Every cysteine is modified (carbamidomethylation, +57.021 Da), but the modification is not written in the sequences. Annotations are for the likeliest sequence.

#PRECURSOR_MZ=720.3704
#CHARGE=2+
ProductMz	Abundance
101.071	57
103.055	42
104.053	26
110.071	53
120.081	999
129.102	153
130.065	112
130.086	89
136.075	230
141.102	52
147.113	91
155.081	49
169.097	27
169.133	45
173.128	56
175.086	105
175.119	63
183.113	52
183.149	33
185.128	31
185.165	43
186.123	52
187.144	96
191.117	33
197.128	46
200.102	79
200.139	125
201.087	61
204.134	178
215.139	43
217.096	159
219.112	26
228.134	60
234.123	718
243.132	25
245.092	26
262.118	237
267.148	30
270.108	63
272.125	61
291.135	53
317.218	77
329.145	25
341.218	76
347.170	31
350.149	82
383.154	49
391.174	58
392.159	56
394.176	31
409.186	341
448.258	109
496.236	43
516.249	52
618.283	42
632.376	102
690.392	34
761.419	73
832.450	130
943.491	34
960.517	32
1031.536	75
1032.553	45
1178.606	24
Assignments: Q immonium = 101.071, M immonium = 104.053, F immonium = 120.081, y1-H2O = 129.102, y1-NH3 = 130.086, y1 = 147.113, int AL = 185.128, y2-H2O = 186.123, int FA-CO = 191.117, int AQ = 200.102, int AE = 201.087, y2 = 204.134, int FA = 219.112, a2 = 234.123, b2-NH3 = 245.092, b2 = 262.118, int AEA = 272.125, y3 = 317.218, int QAE = 329.145, int FAQ = 347.170, b3-H2O = 391.174, b3-NH3 = 392.159, b3 = 409.186, y4 = 448.258, y6 = 632.376, y7 = 761.419, y8 = 832.450, y9-NH3 = 943.491, y9 = 960.517, y11 = 1178.606
Assignment: NFFAQAEALMLGK (almost certain)
Modified residues: none; Calculated mass: 1438.7279 Da; Precursor error: -1.1 ppm; Protein match: Glucose-6-phosphate isomerase (DASC09_046100, A0AAV5QQR8); Protein positions: 438-450; Precursor neutral mass: 1438.726 Da; Specificity: one end was not made by the enzyme; Residues whose order the peaks leave open: N1-F2, A8-L9

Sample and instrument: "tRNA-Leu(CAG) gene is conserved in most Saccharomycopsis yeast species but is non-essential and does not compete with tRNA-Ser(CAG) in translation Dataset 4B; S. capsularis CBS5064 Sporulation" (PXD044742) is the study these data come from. Source species: Saccharomycopsis capsularis. Digestion: trypsin. Instrument of acquisition: Q Exactive. Fragment m/z values are singly charged equivalents where a charge could be assigned, and as recorded otherwise.